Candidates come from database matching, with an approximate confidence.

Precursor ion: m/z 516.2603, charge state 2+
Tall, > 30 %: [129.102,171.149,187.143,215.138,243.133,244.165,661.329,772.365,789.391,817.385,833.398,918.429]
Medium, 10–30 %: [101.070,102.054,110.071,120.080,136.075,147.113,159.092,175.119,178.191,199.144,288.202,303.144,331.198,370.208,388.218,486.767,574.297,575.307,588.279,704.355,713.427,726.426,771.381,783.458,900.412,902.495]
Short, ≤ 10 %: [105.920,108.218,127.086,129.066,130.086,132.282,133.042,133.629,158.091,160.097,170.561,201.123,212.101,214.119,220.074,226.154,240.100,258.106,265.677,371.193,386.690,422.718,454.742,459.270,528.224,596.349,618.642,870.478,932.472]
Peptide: IEQSWGSPK (99%)
PTMs: none; Chemical formula: C46H70N12O15; Calculated monoisotopic mass: 1030.5084 Da; Mass error: -2.2 ppm; Explained intensity: 54%; Bond coverage: 8 of 8; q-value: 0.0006; Protein's organism: Homo sapiens; Termini: one end was not made by the enzyme; Residues whose order the peaks leave open: none
Fragment ions:
  101.070 immonium Q
  102.054 immonium E
  129.102 y1-H2O
  130.086 y1-NH3
  147.113 y1
  159.092 immonium W
  215.138 a2
  226.154 y2-H2O
  240.100 int(EQ-H2O)
  243.133 b2
  244.165 y2
  258.106 int(EQ)
  331.198 y3
  370.208 y4-H2O
  371.193 b3
  388.218 y4
  574.297 y5
  661.329 y6
  771.381 y7-H2O
  772.365 y7-NH3
  789.391 y7
  900.412 y8-H2O
  918.429 y8

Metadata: Derived from Homo sapiens. Sample details: material: retinal pigment epithelium, organelle-enriched fraction; clinical group: early AMD (Minnesota Grading System stage 2). Cleavage enzyme: trypsin. MS used: Orbitrap Fusion Lumos.